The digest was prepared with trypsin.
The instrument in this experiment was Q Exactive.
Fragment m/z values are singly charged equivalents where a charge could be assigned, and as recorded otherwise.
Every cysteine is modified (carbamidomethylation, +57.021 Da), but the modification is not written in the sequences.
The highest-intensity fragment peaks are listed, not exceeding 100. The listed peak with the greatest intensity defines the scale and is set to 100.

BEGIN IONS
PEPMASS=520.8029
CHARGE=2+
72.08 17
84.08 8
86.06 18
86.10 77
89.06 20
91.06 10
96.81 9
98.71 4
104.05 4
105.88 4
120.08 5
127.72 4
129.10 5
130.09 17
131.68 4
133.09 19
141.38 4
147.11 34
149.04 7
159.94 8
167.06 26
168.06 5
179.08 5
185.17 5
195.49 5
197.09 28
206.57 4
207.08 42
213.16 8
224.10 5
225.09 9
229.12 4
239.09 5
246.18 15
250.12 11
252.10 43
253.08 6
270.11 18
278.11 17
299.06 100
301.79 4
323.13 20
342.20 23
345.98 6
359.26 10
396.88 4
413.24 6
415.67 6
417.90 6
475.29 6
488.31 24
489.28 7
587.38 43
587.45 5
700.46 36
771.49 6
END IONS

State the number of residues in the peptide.
The peptide has 9 residues.

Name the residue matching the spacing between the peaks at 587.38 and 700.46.
For a gap of 113.08, the match is leucine or isoleucine (L/I), with residue mass 113.08.

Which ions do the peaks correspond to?
L/I immonium at 86.10, y5 at 587.38, y6 at 700.46, y1 at 147.11, LVE internal at 342.20, b3-H2O at 323.13, y1-NH3 at 130.09, V immonium at 72.08, y2 at 246.18, K-NH3 immonium at 84.08, y1-H2O at 129.10

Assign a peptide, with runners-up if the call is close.
DQPILVEVK
Probability correct: 0.95